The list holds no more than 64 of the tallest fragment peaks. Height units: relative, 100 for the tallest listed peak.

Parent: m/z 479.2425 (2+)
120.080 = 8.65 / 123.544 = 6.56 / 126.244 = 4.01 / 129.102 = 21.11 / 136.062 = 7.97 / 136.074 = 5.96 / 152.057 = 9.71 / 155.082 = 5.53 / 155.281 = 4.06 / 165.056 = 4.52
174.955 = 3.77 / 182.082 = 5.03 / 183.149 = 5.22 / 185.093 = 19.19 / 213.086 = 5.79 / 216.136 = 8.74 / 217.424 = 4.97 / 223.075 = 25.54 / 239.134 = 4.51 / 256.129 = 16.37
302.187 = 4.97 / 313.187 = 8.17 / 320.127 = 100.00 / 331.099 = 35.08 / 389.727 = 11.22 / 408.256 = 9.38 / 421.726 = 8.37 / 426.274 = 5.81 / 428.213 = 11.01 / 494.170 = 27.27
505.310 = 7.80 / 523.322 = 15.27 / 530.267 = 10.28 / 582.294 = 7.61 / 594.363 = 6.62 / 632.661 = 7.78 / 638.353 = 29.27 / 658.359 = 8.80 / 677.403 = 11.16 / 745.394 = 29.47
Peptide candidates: {"DPSKPIPGM[Oxidation]": 0.99}
Mods: oxidation on M9; Elemental formula: C41H68N10O14S; Calculated mass: 956.4637 Da; Explained intensity: 61%; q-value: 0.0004; Species: Homo sapiens; Order not fixed by the main ion series: P5-I6, G8-M9
Explained peaks: 223.075 = y2; 320.127 = y3; 530.267 = y5; 658.359 = y6; 745.394 = y7; 421.726 = y8++; 213.086 = b2; 428.213 = b4; 638.353 = b6; 256.129 = y3-CH4SO; 594.363 = y6-CH4SO; 389.727 = y8-CH4SO++; 185.093 = a2; 155.082 = int. PG; 216.136 = int. SK; 313.187 = int. PSK; 426.274 = int. SKPI; 523.322 = int. PSKPI

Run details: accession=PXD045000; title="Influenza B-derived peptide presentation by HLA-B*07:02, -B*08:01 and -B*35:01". Sample from Homo sapiens. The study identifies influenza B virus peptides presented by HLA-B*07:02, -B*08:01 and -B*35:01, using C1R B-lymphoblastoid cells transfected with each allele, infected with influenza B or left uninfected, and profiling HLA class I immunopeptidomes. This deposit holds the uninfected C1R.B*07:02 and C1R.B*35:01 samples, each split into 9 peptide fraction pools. Sample conditions: strain: C1R.B*35:01; material: B-lymphoblastoid cells; genotype: transfected with HLA-B*35:01; treatment: uninfected; extract: HLA class I peptides immunopurified with W6/32 antibody; fraction: pool 2. Measurement was carried out with no protease digestion. Instrument: Q Exactive.